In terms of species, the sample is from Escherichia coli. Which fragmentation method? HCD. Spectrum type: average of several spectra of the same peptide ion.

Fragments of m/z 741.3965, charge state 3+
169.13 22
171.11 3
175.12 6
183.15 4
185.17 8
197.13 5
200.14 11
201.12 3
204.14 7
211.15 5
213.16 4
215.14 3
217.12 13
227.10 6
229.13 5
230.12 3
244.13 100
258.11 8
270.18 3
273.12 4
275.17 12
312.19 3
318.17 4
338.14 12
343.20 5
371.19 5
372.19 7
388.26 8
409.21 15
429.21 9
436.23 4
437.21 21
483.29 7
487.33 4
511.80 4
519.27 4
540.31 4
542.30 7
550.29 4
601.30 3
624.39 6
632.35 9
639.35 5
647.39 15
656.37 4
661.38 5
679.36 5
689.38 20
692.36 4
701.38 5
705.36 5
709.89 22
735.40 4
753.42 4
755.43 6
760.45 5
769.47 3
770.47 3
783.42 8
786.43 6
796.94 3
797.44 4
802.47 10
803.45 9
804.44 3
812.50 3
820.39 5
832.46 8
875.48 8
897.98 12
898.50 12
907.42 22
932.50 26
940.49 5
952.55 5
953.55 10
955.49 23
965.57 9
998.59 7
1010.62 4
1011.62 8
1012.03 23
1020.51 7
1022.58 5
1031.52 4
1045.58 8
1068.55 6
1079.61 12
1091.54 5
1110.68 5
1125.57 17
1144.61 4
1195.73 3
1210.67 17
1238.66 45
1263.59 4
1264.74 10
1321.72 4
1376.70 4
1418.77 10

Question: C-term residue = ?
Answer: It is lysine (K).

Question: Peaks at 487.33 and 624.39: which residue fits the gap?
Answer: With a residue mass of 137.06, histidine (H) matches the gap of 137.06.

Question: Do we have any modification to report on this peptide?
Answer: Yes, list carboxylation on K1.

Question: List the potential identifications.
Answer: K(co2)LNSAVFPGGQGGPLMHVIAGK (99%)

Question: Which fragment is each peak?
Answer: 204.14: y(2) | 275.17: y(3) | 388.26: y(4) | 487.33: y(5) | 624.39: y(6) | 755.43: y(7) | 965.57: y(9) | 483.29: y(9)(2+) | 1022.58: y(10) | 511.80: y(10)(2+) | 1079.61: y(11) | 540.31: y(11)(2+) | 1321.72: y(14) | 1418.77: y(15) | 709.89: y(15)(2+) | 783.42: y(16)(2+) | 244.13: b(4)(2+) | 804.44: b(7) | 701.38: y(15)-NH3(2+) | 639.35: b(6)-H2O | 786.43: b(7)-H2O | 940.49: b(9)-H2O | 1125.57: b(11)-H2O | 735.40: precursor-H2O(3+) | 273.12: int. NSA | 372.19: int. NSAV

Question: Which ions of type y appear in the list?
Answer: y2, y3, y4, y5, y6, y7, y9, y10, y11, y14, y15 and y16.